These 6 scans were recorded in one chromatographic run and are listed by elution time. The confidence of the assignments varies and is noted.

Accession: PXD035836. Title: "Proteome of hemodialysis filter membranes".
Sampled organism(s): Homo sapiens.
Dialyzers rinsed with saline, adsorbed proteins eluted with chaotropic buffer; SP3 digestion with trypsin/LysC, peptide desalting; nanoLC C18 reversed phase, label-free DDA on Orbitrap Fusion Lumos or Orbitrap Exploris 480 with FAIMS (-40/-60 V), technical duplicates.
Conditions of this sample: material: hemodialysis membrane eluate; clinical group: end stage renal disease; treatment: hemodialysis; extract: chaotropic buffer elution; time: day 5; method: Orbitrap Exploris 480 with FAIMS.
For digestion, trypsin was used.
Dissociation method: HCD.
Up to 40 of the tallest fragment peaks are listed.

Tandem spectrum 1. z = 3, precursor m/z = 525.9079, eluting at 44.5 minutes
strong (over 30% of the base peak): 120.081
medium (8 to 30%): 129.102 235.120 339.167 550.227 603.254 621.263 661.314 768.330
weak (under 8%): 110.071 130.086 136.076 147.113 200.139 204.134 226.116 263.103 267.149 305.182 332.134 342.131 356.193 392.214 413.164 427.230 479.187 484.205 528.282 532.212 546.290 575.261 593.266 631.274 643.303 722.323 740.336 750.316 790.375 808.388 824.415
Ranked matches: {"HPDEAAFFDT[-18.0106]ASTGK": "low, 55%", "HPDEAAFFDTAS[-18.0106]TGK": "very low, 25%", "something unlisted": "very low, 20%"}
Same sequence; the site is what is uncertain.
Precursor neutral mass: 1574.702 Da
Annotated peaks for the first candidate:
110.071  imm H
120.081  imm F
129.102  y1-H2O
130.086  y1-NH3
147.113  y1
204.134  y2
235.120  b2
263.103  int FD
305.182  y3
332.134  b3-H2O
342.131  int PDE
392.214  y4
413.164  int PDEA
479.187  b4
484.205  int PDEAA
528.282  y6-H2O
532.212  b5-H2O
546.290  y6
550.227  b5
593.266  a6
603.254  b6-H2O
621.263  b6
631.274  int PDEAAF
643.303  y7-H2O
661.314  y7
740.336  a7
750.316  b7-H2O
768.330  b7
790.375  y8-H2O
808.388  y8

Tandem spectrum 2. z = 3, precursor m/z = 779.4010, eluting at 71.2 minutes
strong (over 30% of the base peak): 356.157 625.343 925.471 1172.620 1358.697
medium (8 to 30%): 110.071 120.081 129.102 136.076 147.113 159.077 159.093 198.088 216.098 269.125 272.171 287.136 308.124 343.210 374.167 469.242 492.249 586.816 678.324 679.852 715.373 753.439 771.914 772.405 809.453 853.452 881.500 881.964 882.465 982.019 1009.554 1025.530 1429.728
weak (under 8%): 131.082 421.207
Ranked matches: {"ASQGISSYLAWYQQKPGK[+27.9949]APK": "very low, 20%", "ASQGISSYLAWYQQK[+27.9949]PGKAPK": "very low, 20%", "something unlisted": "low, 60%"}
Same sequence; the site is what is uncertain.
Precursor neutral mass: 2335.181 Da
Annotated peaks for the first candidate:
131.082  a2
136.076  imm Y
147.113  y1
159.077  b2
159.093  imm W
269.125  b3-H2O
287.136  b3
586.816  y10 2+
679.852  y11 2+
715.373  y12 2+
753.439  y7
771.914  y13 2+
853.452  y14 2+
881.500  y8
1009.554  y9
1025.530  y18 2+
1172.620  y10
1358.697  y11
1429.728  y12

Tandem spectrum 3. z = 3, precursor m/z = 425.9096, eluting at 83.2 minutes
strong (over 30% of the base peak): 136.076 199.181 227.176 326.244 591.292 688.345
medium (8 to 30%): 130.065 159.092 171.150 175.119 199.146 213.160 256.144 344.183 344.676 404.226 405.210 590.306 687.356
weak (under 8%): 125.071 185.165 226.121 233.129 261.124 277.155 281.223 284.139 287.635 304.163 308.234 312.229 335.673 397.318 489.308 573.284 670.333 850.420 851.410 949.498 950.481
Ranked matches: {"LLVVYPWTQ[+0.9840]R": "high, 99%"}
Elemental formula: C62H94N14O15
Calculated monoisotopic mass: 1274.7023 Da
Share of listed intensity explained: 83%
Precursor neutral mass: 1274.707 Da
Annotated peaks:
136.076  imm Y
159.092  imm W
171.150  int VV-CO
175.119  y1
185.165  int LV-CO
199.146  int VV
199.181  a2
213.160  int LV
227.176  b2
233.129  int YP-CO
256.144  int PW-CO
261.124  int YP
284.139  int PW
287.635  y4-NH3 2+
304.163  y2
308.234  b3-H2O
312.229  int LVV
326.244  b3
335.673  y5-H2O 2+
344.676  y5 2+
405.210  y3
573.284  y4-H2O
591.292  y4
670.333  y5-H2O
688.345  y5
851.410  y6
950.481  y7

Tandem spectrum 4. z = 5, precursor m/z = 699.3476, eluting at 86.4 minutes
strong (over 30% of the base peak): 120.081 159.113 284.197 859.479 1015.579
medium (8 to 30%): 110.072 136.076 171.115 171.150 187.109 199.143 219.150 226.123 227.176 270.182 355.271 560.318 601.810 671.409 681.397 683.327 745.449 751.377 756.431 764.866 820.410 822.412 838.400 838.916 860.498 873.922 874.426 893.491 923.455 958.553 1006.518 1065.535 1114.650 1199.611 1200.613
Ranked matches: {"SVFVDHHLAPSFYFVAFYYHGDHPVANSLR": "fairly high, 90%"}
Elemental formula: C167H226N42O42
Calculated monoisotopic mass: 3491.6840 Da
Share of listed intensity explained: 44%
Precursor neutral mass: 3491.702 Da
Annotated peaks:
110.072  imm H
120.081  imm F
136.076  imm Y
159.113  a2
187.109  b2
560.318  y5
601.810  y11 2+
683.327  y12 2+
756.431  y7
764.866  y13 2+
838.400  y14 2+
873.922  b15 2+
874.426  b15 2+ isotope
893.491  y8
923.455  y16 2+
1006.518  b9
1065.535  y10

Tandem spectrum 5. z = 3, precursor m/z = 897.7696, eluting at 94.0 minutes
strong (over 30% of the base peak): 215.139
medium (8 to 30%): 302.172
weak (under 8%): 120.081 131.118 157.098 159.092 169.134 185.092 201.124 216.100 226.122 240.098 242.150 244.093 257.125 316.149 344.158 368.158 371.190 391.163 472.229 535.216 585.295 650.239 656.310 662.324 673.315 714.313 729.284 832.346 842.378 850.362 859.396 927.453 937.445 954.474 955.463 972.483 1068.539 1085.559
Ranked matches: {"LQETSNWLLSQQQADGSFQDLSPV": "fairly high, 90%"}
Elemental formula: C117H179N31O42
Calculated monoisotopic mass: 2690.2824 Da
Share of listed intensity explained: 85%
Precursor neutral mass: 2690.287 Da
Annotated peaks:
120.081  imm F
157.098  int SP-CO
159.092  imm W
185.092  int SP
201.124  int LS
215.139  y2
216.100  int SQ
242.150  b2
244.093  int QD
257.125  int QQ
302.172  y3
316.149  int DLS
344.158  int SQQ
371.190  b3
391.163  int FQD
673.315  b6
842.378  b7-NH3
859.396  b7
954.474  b8-H2O
955.463  b8-NH3
972.483  b8
1068.539  b9-NH3
1085.559  b9

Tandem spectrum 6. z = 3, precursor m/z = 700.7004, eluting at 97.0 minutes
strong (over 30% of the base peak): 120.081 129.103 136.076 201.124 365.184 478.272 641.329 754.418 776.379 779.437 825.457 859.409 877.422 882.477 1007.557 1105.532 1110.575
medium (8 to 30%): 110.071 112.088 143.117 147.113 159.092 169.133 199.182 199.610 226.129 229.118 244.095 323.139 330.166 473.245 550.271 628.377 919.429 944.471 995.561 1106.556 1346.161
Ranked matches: {"S[+79.9663]IRLPETIDLGALYLSMK": "medium, 80%", "something unlisted": "very low, 20%"}
Precursor neutral mass: 2099.079 Da
Annotated peaks:
112.088  imm R-NH3
129.103  y1-H2O
136.076  imm Y
147.113  y1
201.124  int LS
229.118  int ID
330.166  int TID
365.184  y3
478.272  y4
550.271  b4
641.329  y5
754.418  y6
776.379  b6
779.437  b7-H3PO4
825.457  y7
859.409  b7-H2O
877.422  b7
882.477  y8
995.561  y9
1007.557  b9-H3PO4
1105.532  b9
1110.575  y10